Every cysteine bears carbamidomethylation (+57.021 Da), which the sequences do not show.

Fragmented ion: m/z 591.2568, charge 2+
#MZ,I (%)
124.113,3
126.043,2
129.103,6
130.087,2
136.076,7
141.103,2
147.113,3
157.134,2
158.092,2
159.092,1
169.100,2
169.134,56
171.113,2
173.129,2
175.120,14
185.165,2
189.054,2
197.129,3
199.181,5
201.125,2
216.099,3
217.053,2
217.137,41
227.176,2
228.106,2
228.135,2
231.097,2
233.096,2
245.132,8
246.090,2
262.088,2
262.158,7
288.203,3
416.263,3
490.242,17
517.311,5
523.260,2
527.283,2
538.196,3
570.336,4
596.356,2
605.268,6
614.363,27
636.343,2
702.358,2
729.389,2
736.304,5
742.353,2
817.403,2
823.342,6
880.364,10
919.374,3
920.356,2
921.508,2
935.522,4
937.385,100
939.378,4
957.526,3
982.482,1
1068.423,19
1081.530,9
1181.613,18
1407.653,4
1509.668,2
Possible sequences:
1. LMGGSMDWER (0.99)
PTMs: none
Calculated mass: 1180.5005 Da
Bonds covered: 8 of 9
Observed mass: 1180.499 Da
Residues the ladder does not order: W8-E9
Ion assignments: 158.092 -> y1-NH3, 159.092 -> imm. W, 175.120 -> y1, 217.137 -> a2, 245.132 -> b2, 246.090 -> int(MGG), 490.242 -> y3, 605.268 -> y4, 736.304 -> y5, 823.342 -> y6, 880.364 -> y7, 919.374 -> y8-H2O, 920.356 -> y8-NH3, 937.385 -> y8, 1068.423 -> y9

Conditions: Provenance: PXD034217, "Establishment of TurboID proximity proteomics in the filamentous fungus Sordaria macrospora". Sample origin: Sordaria macrospora. The sample: material: mycelium; medium: Sordaria Westergaard's medium with 50 nM biotin and 40 mg/L arginine; time: 4 days growth; treatment: biotin boost 10 µM, 30 min; extract: biotin affinity purification (Strep-Tactin). Protease: trypsin. For these measurements the instrument was Q Exactive HF. Where isotope peaks gave a fragment's charge, it was converted to its singly charged m/z.